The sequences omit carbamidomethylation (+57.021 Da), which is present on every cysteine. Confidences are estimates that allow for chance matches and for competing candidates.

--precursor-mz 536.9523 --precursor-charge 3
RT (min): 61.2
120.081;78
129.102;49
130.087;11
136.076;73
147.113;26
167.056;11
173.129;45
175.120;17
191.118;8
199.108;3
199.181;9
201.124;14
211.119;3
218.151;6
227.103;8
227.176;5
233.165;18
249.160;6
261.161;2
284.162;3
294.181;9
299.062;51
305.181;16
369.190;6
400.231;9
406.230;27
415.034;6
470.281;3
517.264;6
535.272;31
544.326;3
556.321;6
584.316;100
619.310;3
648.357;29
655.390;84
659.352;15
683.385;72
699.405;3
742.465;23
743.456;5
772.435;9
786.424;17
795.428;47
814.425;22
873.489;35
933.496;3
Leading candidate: ARELNVMFIETSAK - 99%
Elemental formula: C70H117N19O22S | Precursor mass error: +0.6 ppm | Explained intensity: 62% | Cleavages seen: 9 of 13 | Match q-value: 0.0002 | From protein: Ras-related protein RABH1b (RABH1B, O80501) | Location: 141-154 | Taxon: Arabidopsis thaliana | Precursor neutral mass: 1607.835 Da | Residues the ladder does not order: A1-N5
Assigned peaks: 584.32: b5; 655.39: a6; 120.08: immonium F; 683.39: b6; 129.10: y1-H2O; 795.43: y7; 535.27: y5; 648.36: y6; 406.23: y4; 147.11: y1; 814.43: b7; 233.17: int FI-CO; 305.18: y3; 201.12: y2-NH3; 130.09: y1-NH3; 517.26: y5-H2O; 218.15: y2; 556.32: a5; 211.12: b2-NH3; 261.16: int FI

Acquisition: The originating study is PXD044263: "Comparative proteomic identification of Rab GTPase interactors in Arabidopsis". Material from Arabidopsis thaliana was analysed. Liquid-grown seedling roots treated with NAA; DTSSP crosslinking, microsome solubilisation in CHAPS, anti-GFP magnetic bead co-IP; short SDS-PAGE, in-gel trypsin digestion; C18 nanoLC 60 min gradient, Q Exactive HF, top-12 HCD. Cleaved with trypsin.